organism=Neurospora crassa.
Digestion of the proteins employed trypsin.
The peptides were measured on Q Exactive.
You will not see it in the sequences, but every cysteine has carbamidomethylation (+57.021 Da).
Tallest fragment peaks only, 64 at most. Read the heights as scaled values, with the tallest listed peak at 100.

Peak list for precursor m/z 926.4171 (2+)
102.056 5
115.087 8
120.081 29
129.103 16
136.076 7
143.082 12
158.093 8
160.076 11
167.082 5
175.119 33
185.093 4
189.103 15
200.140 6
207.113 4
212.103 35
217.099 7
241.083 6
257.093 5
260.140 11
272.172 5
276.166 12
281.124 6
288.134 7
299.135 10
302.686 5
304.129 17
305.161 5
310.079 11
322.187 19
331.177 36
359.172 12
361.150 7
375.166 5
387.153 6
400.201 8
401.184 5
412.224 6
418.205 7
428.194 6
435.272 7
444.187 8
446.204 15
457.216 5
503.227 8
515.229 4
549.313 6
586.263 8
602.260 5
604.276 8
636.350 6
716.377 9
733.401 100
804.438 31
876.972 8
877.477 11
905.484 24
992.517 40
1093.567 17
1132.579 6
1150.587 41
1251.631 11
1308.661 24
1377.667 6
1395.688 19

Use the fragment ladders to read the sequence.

Precursor m/z = 926.4171, charge = 2+, neutral mass = 1850.820 Da.

The y series is read from the C-terminus and starts from water plus a proton (19.018):
y1 175.119: +156.101 = R
y2 322.187: +147.068 = F
y3 435.272: +113.085 = L/I
y4 549.313: +114.041 = N
y5 636.350: +87.037 = S
y6 733.401: +97.051 = P
y7 804.438: +71.037 = A
y8 905.484: +101.046 = T
y9 992.517: +87.033 = S
y10 1093.567: +101.050 = T
y11 1150.587: +57.020 = G
y12 1251.631: +101.044 = T
y13 1308.661: +57.030 = G
y14 1395.688: +87.027 = S
From the last y ion up to MH+: 456.14 = a gap that this step does not resolve

Here is the b series, read from the N-terminus and starting from a proton (1.007):
b2 143.082: +142.075 = a mass that would fit A + A
b3 310.079: +166.997 = S(+79.97)

b 310.079 plus y 1395.688 differs from the neutral mass plus two protons by 147.07 = F

The steps fix [142.075 Da]S[+79.9663]FSGTGTSTAPSNLFR, where a mass stands for residues that they leave open. Each L may be isoleucine.

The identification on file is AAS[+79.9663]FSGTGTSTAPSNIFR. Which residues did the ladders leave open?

The gap of 142.075 is AA, calculated 142.074.
Total: 1850.820 Da calculated, 1850.820 Da from the precursor.

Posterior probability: 98%
Peaks accounted for: 175.119 is y1, 322.187 is y2, 435.272 is y3, 549.313 is y4, 636.350 is y5, 733.401 is y6, 804.438 is y7, 905.484 is y8, 992.517 is y9, 1093.567 is y10, 1150.587 is y11, 1251.631 is y12, 1308.661 is y13, 1395.688 is y14, 143.082 is b2, 310.079 is b3, 158.093 is y1-17, 305.161 is y2-17, 716.377 is y6-17, 1132.579 is y11-18, 1377.667 is y14-18, 212.103 is b3-98, 359.172 is b4-98, 446.204 is b5-98, 503.227 is b6-98, 604.276 is b7-98, 115.087 is a2, 167.082 is internal PS-18, 185.093 is internal PS, 281.124 is internal PSN-18, 299.135 is internal PSN, 120.081 is imm. F